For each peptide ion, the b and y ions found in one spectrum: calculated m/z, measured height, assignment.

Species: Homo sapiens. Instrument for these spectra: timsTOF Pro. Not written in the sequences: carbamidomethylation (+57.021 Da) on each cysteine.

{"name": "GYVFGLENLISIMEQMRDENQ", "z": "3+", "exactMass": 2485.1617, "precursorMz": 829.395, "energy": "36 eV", "ions": [[1380.588, 14, "y11"], [1180.472, 49, "y9"], [1170.554, 64, "b20 2+"], [1113.532, 45, "b19 2+"], [1084.012, 60, "y18 2+"], [1049.432, 50, "y8"], [993.504, 43, "b9"], [920.389, 63, "y7"], [792.331, 51, "y6"], [747.340, 54, "y12 2+"], [690.798, 100, "y11 2+"], [661.290, 48, "y5"], [637.334, 33, "b6"], [590.740, 54, "y9 2+"], [505.189, 55, "y4"], [390.162, 40, "y3"], [320.160, 62, "b3"]]}

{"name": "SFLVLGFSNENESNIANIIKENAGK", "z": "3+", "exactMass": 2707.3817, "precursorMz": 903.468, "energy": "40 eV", "ions": [[1371.759, 8, "y13"], [1181.106, 61, "y22 2+"], [1131.572, 77, "y21 2+"], [1075.030, 47, "y20 2+"], [1057.600, 55, "y10"], [1046.519, 85, "y19 2+"], [986.563, 45, "y9"], [972.985, 71, "y18 2+"], [759.436, 73, "y7"], [646.352, 10, "y6"], [560.344, 64, "b5"], [518.257, 83, "y5"], [447.260, 56, "b4"], [389.214, 56, "y4"], [348.192, 58, "b3"], [235.108, 100, "b2"]]}

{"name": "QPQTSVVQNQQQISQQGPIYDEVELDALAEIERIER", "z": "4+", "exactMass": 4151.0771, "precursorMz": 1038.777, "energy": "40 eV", "ions": [[1337.172, 84, "y23 2+"], [1165.597, 61, "y20 2+"], [1110.554, 20, "b10"], [1032.018, 100, "y17 2+"], [868.452, 28, "b8"], [740.394, 68, "b7"], [508.280, 92, "y8 2+"]]}

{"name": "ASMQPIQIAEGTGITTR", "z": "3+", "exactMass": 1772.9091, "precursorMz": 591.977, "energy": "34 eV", "ions": [[1018.553, 73, "y10"], [940.492, 33, "b9"], [905.469, 96, "y9"], [869.455, 67, "b8"], [834.432, 94, "y8"], [756.371, 88, "b7"], [705.389, 100, "y7"], [648.367, 26, "y6"], [628.312, 74, "b6"], [547.320, 99, "y5"], [515.228, 68, "b5"], [453.238, 60, "y9 2+"], [418.175, 94, "b4"], [377.214, 89, "y3"]]}